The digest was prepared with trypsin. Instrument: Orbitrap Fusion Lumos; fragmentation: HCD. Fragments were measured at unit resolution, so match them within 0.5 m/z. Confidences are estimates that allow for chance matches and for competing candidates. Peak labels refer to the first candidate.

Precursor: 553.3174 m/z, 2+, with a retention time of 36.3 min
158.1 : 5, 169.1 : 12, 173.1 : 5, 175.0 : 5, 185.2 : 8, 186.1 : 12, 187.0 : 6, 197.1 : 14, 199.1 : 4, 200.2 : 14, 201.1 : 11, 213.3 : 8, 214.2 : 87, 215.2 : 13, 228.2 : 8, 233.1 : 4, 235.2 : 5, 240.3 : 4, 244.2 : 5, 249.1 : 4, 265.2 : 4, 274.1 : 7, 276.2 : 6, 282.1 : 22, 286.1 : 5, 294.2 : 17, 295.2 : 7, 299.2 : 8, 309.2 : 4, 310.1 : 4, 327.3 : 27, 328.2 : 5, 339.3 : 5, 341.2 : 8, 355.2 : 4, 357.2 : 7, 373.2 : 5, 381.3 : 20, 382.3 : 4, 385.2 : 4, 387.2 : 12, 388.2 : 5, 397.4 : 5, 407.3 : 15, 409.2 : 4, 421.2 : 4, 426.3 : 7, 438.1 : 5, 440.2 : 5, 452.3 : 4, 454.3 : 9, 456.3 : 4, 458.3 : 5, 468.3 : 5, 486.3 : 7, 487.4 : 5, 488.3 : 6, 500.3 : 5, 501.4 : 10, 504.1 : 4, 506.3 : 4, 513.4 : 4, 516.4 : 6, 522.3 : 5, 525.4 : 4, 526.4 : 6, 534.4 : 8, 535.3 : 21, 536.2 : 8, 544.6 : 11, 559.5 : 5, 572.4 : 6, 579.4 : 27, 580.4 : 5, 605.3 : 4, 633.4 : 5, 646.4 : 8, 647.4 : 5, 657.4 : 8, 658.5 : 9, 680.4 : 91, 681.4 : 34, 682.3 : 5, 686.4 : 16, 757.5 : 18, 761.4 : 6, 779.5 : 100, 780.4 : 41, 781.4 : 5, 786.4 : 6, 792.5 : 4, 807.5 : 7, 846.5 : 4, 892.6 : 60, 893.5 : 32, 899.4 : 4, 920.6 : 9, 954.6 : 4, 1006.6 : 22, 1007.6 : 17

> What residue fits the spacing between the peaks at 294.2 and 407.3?
The step is 113.1; leucine or isoleucine (L/I) has residue mass 113.1 and matches it.

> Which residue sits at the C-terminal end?
That is lysine (K).

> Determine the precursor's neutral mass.
Using (m/z − 1.00728) × 2, the mass is 1104.620 Da.

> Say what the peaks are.
- y2 +FK, 294.2
- y3 +L, 407.3
- y4 +D, 522.3
- y5 +G, 579.4
- y6 +T, 680.4
- y7 +V, 779.5
- y8 +I, 892.6
- y9 +N, 1006.6
- b2 +VN, 214.2
- b3 +I, 327.3
- b4 +V, 426.3
- y2-H2O, 276.2
- y7-H2O, 761.4
- y7-H2O++, 381.3
- b2-NH3, 197.1
- b3-H2O, 309.2
- b4-NH3, 409.2
- a2, 186.1
- a3, 299.2
- p-H2O++, 544.6
- y5 isotope, 580.4
- y6 isotope, 681.4
- y7 isotope, 780.4
- y8 isotope, 893.5
- y9 isotope, 1007.6

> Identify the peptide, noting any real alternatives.
VNIVTGDLFK, 99%

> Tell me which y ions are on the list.
y2, y3, y4, y5, y6, y7, y8 and y9.

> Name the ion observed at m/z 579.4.
Identity of m/z 579.4: y5 - the last 5 residues (GDLFK), charge 1+.

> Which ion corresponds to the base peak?
m/z 779.5 is labelled y7, which refers to the last 7 residues (VTGDLFK), charge 1+.